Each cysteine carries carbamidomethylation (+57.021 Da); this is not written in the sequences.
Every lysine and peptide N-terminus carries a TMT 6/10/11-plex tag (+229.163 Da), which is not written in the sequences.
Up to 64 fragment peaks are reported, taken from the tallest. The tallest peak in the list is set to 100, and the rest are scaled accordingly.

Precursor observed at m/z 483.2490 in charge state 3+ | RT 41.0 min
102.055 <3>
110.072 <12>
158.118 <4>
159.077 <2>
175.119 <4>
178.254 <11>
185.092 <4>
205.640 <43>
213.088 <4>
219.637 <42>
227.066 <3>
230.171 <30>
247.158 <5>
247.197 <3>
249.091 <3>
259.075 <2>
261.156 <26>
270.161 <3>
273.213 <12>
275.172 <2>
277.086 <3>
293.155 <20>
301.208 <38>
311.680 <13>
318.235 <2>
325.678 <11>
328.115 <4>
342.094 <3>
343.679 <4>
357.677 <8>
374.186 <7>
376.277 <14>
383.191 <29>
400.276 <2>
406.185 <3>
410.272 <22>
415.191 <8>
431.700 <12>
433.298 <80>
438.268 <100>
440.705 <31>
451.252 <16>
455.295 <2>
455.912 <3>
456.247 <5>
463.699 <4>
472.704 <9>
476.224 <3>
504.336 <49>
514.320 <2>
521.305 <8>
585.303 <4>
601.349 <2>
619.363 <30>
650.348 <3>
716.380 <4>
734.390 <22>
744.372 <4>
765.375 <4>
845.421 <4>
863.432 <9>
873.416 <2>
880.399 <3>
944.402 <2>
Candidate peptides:
- AHM(+15.99)EDDAGK (prob. 99%)
Modifications: oxidation on M3
Theoretical neutral mass: 1446.7179 Da
Error: +5.0 ppm
Bonds covered: 8 of 8
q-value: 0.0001
From protein: Aspartyl/glutamyl-tRNA(Asn/Gln) amidotransferase subunit B (gatB, B8FP47)
Organism: Desulfitobacterium hafniense
Measured neutral mass: 1446.725 Da
Residues the ladder does not order: none
Peak labels:
m/z 102.055: imm E
m/z 110.072: imm H
m/z 219.637: b2++
m/z 230.171: cleaved tag
m/z 249.091: M(+15.99)E-CO internal
m/z 259.075: M(+15.99)E-H2O internal
m/z 273.213: a1
m/z 277.086: M(+15.99)E internal
m/z 293.155: b3++
m/z 301.208: b1
m/z 357.677: b4++
m/z 376.277: y1
m/z 406.185: b5-H2O++
m/z 410.272: a2
m/z 415.191: b5++
m/z 433.298: y2
m/z 438.268: b2
m/z 463.699: b6-H2O++
m/z 472.704: b6++
m/z 504.336: y3
m/z 521.305: b3-CH4SO
m/z 585.303: b3
m/z 601.349: y4-H2O
m/z 619.363: y4
m/z 650.348: b4-CH4SO
m/z 716.380: y5-H2O
m/z 734.390: y5
m/z 765.375: b5-CH4SO
m/z 845.421: y6-H2O
m/z 863.432: y6
m/z 880.399: b6-CH4SO
m/z 944.402: b6

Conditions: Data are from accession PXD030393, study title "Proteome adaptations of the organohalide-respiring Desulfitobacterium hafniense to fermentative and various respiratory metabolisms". The sample under study is from Desulfitobacterium hafniense DCB-2. Sample conditions: strain: DCB-2; material: cells; extract: OFF-Gel peptide fraction; fraction: 01. Protease used: trypsin. Spectra from Orbitrap Fusion Lumos, fragmentation method HCD.